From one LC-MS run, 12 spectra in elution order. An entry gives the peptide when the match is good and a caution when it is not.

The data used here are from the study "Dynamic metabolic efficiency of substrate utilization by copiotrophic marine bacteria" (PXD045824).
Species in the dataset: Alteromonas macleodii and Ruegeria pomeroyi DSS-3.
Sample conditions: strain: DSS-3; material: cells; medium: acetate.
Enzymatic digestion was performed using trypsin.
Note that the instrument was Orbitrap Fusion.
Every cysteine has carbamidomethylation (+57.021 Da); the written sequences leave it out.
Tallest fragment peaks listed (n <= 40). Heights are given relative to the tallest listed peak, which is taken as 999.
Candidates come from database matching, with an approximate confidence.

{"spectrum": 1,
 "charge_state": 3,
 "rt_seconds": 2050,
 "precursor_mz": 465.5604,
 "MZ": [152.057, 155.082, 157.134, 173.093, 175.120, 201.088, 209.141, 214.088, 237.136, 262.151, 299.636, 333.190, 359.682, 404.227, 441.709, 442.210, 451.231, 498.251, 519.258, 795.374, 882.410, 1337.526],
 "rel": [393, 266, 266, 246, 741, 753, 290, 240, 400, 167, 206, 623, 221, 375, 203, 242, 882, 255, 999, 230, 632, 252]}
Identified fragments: nothing assigned
First choice: unknown

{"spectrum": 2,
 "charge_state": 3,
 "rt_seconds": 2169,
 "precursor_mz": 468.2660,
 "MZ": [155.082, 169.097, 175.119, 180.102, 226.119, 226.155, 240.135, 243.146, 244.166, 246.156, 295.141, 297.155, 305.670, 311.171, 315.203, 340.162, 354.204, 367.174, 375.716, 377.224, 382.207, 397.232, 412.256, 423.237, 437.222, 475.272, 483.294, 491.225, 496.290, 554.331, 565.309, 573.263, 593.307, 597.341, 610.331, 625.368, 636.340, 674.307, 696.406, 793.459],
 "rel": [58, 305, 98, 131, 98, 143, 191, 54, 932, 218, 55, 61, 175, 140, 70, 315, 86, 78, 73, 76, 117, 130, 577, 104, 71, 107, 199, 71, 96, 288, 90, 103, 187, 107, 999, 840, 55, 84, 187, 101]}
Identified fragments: nothing assigned
First choice: none found

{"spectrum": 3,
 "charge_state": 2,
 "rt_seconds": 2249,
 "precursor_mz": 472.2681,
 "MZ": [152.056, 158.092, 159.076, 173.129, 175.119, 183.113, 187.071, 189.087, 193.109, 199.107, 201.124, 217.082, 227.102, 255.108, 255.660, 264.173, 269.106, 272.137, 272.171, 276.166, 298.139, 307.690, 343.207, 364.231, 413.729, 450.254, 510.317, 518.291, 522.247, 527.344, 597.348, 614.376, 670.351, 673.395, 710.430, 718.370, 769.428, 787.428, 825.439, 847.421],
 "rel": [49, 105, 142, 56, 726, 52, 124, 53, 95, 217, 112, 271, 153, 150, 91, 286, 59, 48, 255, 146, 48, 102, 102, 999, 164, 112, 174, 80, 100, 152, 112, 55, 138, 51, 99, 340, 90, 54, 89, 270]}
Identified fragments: {"y1": 175.119, "y4": 527.344, "y4(2+)": 264.173, "y5": 614.376, "y5(2+)": 307.690, "y6(2+)": 364.231, "b2": 217.082, "b7": 769.428, "y1-17": 158.092, "y4-17": 510.317, "y4-17(2+)": 255.660, "y5-17": 597.348, "y6-17": 710.430, "a2": 189.087, "LS-28 internal": 173.129, "LS-18 internal": 183.113, "LS internal": 201.124}
First choice: TDLSPVRR, 70% or something else, 30%

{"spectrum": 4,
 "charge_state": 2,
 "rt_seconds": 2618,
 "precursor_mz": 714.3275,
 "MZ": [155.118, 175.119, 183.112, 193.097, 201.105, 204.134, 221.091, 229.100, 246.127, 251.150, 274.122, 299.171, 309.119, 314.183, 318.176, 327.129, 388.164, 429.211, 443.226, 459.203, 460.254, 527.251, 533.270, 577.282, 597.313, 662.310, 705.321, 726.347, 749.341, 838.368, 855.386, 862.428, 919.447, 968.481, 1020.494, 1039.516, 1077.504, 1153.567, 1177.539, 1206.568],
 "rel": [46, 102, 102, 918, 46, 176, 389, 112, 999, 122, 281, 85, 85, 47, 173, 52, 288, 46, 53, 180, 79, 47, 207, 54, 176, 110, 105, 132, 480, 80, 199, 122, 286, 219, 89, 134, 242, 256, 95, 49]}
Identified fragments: nothing assigned
First choice: unidentified

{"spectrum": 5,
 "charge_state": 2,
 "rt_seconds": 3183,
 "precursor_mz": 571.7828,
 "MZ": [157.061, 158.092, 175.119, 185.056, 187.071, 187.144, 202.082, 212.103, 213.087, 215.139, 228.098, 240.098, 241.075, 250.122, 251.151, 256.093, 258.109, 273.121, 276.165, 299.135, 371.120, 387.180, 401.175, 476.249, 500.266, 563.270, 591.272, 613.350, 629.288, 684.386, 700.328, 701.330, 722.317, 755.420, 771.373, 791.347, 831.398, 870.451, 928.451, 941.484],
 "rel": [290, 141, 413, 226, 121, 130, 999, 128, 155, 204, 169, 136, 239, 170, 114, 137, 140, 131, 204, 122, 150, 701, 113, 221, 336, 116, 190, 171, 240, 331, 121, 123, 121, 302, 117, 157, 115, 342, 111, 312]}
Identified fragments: nothing assigned
First choice: no confident match
Part of the spectrum fits: REDVEAASEMDAETR, 3+, precursor 570.25. Ions: y1 175.119, y2 276.165, b3 401.175, y4 476.249, y5 591.272, b5 629.288, b6 700.328, y6 722.317

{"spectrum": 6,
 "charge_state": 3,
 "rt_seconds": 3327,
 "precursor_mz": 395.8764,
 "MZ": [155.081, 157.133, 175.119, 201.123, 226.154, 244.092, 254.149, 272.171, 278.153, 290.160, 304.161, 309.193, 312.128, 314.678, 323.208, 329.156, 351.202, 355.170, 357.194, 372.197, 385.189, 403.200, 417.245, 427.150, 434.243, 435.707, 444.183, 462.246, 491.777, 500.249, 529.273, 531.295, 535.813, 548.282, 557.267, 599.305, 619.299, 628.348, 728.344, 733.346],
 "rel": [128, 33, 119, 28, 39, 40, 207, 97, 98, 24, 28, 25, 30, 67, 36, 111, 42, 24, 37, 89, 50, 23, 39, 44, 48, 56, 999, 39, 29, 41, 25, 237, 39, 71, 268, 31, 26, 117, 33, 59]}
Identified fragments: nothing assigned
First choice: unknown
Part of the spectrum fits: RGDDLPPGVMK, 3+, precursor 395.54. Ions: y2 278.153, b3 329.156, y4 434.243, b4 444.183, y5 531.295, b5 557.267, y6 628.348

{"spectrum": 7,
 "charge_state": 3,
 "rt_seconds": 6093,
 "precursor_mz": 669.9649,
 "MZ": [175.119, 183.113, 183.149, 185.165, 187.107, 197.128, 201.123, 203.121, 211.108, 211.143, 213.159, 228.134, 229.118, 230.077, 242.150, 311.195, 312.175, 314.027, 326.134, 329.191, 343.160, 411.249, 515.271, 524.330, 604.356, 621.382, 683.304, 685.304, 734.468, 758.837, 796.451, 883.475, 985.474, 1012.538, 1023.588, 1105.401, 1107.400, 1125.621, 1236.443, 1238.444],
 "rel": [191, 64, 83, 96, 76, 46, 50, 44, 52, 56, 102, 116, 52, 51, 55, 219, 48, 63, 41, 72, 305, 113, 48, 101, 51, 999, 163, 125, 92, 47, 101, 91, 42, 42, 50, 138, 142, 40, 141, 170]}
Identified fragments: {"y1": 175.119}
First choice: DGSHPEDAVNHVTSQDSGR, 50% or something else, 50%

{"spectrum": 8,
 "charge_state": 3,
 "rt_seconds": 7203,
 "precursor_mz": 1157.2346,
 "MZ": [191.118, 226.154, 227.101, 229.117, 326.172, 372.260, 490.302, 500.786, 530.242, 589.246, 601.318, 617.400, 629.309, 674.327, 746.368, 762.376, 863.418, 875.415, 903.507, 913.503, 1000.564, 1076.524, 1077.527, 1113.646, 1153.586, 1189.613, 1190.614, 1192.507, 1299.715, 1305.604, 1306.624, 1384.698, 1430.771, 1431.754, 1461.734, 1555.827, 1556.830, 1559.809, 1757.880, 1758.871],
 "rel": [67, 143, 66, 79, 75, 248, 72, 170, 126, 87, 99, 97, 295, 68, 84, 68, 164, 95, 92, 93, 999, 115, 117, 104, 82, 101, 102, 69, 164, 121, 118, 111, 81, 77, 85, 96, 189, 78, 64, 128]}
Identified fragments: nothing assigned
First choice: no reliable match

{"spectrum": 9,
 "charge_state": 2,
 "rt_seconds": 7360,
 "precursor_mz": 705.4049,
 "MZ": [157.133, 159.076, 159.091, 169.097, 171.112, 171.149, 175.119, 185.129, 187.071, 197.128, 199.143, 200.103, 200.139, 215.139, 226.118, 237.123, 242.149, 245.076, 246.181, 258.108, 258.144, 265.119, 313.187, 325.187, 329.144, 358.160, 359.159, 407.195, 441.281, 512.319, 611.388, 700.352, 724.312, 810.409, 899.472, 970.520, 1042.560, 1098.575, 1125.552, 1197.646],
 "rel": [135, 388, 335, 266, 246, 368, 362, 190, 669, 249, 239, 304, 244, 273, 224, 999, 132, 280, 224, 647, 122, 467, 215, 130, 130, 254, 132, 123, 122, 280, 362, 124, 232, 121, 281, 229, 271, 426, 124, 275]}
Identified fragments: nothing assigned
First choice: unassigned

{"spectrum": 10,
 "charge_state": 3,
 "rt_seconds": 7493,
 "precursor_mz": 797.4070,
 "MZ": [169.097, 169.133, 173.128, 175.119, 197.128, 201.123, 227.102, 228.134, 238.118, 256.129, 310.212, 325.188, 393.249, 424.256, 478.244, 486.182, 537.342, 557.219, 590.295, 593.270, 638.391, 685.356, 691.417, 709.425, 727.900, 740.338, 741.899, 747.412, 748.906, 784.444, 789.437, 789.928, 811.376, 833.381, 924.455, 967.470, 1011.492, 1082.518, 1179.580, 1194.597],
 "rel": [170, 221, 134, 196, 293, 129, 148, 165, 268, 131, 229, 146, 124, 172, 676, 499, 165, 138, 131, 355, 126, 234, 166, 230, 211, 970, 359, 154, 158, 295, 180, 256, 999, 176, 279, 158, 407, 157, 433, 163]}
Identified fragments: nothing assigned
First choice: unknown

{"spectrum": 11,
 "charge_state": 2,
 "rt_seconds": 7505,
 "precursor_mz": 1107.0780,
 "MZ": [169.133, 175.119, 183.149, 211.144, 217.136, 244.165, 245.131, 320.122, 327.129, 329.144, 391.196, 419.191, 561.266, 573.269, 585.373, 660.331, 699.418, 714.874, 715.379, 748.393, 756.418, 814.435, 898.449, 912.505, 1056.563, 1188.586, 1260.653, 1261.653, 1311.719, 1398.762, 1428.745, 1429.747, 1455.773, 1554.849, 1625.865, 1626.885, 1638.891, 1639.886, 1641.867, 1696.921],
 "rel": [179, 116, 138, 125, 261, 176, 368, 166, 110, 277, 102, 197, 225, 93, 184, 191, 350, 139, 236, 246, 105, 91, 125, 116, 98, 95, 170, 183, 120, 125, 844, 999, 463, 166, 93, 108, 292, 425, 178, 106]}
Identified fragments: {"y1": 175.119, "b13": 1429.747, "b13(2+)": 715.379}
First choice: IGFATSRLHVM(+15.99)EALGGPRER, 30% or something else, 70%
Likely interfering peptide: LMVNDPLPAGFEIDNPSLLR, 2+, precursor 1106.08. Ions: b2 245.131, b5 573.269, y5 585.373, y6 699.418, y9 1056.563, y11 1260.653, y13 1428.745, y15 1638.891

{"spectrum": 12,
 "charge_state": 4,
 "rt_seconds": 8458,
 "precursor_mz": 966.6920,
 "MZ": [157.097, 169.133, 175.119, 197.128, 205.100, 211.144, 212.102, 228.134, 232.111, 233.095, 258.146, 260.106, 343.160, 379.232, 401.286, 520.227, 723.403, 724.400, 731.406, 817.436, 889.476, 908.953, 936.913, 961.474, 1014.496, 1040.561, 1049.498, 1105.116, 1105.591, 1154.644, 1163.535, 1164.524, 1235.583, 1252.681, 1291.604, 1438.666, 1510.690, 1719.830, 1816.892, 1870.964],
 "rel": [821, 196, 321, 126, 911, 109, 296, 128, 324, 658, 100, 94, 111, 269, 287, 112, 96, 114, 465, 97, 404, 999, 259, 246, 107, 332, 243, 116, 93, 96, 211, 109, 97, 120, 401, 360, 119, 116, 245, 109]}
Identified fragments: nothing assigned
First choice: none found